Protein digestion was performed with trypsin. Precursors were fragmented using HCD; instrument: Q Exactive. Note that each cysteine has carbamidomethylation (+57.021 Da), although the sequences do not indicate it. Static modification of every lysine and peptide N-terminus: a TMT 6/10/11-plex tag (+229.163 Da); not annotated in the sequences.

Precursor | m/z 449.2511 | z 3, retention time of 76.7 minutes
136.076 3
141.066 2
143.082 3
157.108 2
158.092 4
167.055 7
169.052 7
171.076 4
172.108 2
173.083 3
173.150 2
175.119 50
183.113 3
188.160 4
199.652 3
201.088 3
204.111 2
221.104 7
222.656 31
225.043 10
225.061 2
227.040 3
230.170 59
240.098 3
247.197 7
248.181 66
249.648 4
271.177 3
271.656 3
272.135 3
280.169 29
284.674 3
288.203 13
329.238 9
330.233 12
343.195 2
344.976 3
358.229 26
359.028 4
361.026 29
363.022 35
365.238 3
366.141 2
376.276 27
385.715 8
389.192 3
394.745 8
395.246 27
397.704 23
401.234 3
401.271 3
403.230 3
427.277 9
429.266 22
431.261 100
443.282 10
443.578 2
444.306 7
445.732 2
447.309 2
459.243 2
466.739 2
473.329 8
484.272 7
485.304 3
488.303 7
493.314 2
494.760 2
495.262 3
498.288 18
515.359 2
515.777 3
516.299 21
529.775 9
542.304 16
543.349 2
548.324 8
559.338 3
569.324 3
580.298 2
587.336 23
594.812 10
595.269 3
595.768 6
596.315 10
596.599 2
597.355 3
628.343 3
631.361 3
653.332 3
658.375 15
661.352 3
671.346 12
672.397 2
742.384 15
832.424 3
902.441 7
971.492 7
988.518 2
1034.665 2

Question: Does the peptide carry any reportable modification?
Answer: Modifications to report: none.

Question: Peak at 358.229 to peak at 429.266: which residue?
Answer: Gap: 71.037 | Match: alanine (A) | Residue mass: 71.037

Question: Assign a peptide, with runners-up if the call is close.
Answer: QASAAEDRIR [99%]

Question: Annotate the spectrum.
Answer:
ion	m/z
y1-H2O	157.108
y1-NH3	158.092
y1	175.119
y3^2+	222.656
whole tag	230.170
y2-NH3	271.177
y4-NH3^2+	271.656
y4^2+	280.169
y2	288.203
a1	330.233
b1	358.229
a2	401.271
y3-NH3	427.277
b2	429.266
p-NH3^3+	443.578
y3	444.306
y8^2+	459.243
a3	488.303
y9^2+	494.760
y9^2+ isotope	495.262
b3-H2O	498.288
b3	516.299
b8^2+	529.775
y4-NH3	542.304
a4	559.338
b4-H2O	569.324
b4	587.336
b5	658.375
y5-NH3	671.346
y6-NH3	742.384
b7	902.441
y9-NH3	971.492
y9	988.518

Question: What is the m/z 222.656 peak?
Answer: For m/z 222.656, the assignment is y3^2+: the last 3 residues (RIR), charge 2+.

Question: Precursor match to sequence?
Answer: Calc. m/z 449.2510, error +0.2 ppm.